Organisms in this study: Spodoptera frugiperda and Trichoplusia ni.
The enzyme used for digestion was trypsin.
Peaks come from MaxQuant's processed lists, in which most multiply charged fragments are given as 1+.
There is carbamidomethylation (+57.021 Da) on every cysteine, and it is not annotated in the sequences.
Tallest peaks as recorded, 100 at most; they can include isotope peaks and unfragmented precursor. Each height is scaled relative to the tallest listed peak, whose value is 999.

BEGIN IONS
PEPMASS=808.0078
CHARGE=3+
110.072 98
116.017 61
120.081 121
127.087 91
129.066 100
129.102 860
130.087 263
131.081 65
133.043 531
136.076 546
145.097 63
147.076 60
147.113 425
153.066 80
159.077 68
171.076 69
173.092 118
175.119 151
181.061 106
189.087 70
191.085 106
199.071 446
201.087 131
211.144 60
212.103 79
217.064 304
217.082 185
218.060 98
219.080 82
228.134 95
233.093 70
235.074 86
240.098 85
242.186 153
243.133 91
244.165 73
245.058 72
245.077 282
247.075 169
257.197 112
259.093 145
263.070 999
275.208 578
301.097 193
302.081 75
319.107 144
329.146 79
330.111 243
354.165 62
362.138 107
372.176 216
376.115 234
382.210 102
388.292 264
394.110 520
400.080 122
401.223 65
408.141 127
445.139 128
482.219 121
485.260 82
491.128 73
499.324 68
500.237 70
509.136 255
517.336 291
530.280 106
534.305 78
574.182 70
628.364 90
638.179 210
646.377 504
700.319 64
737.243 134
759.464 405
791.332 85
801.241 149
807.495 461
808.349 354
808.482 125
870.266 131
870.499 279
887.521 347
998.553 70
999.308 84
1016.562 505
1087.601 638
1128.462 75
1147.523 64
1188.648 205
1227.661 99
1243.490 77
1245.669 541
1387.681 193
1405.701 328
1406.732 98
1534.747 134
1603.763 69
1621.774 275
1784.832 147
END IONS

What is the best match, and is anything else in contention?
1) M[+15.9949]DMDEYSECGTAEQIEEIKK	very likely, 90%
2) MDM[+15.9949]DEYSECGTAEQIEEIKK	long shot, 5%

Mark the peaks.
y1-H2O at 129.102 | y1-NH3 at 130.087 | internal GT-CO at 131.081 | immonium C(cam) at 133.043 | immonium Y at 136.076 | internal TA-CO at 145.097 | y1 at 147.113 | internal GT at 159.077 | internal TA at 173.092 | internal SE-CO at 189.087 | b2-CH4SO at 199.071 | internal AE at 201.087 | internal SE at 217.082 | internal CG at 218.060 | internal DM-CO at 219.080 | a2 at 235.074 | internal IK at 242.186 | internal IE at 243.133 | b2-H2O at 245.058 | internal DE at 245.077 | internal DM at 247.075 | y2-H2O at 257.197 | internal EE at 259.093 | b2 at 263.070 | y2 at 275.208 | internal CGT-H2O at 301.097 | internal CGT at 319.107 | internal AEQ at 329.146 | b3-CH4SO at 330.111 | internal IEE-H2O at 354.165 | internal IEE at 372.176 | internal MDE at 376.115 | y3 at 388.292 | b3 at 394.110 | internal DEY at 408.141 | b4-CH4SO at 445.139 | internal IEEI at 485.260 | b4-H2O at 491.128 | y4-H2O at 499.324 | internal EQIE at 500.237 | b4 at 509.136 | y4 at 517.336 | b5-CH4SO at 574.182 | y5-H2O at 628.364 | b5 at 638.179 | y5 at 646.377 | b6-CH4SO at 737.243 | y6 at 759.464 | b6 at 801.241 | b7-H2O at 870.266 | y7-NH3 at 870.499 | y7 at 887.521 | y8-H2O at 998.553 | b8-H2O at 999.308 | y8 at 1016.562 | y9 at 1087.601 | y10 at 1188.648 | y11-H2O at 1227.661 | y11 at 1245.669 | y12-H2O at 1387.681 | y12 at 1405.701 | y13 at 1534.747 | y14-H2O at 1603.763 | y14 at 1621.774 | y15 at 1784.832

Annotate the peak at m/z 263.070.
Peak at m/z 263.070, assigned b2: the first 2 residues (MD), charge 1+.

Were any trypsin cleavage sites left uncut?
1; cleavage was missed after K19.

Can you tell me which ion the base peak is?
mz=263.070; ion=b2; description=the first 2 residues (MD), charge 1+

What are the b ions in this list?
b2, b3, b4, b5 and b6.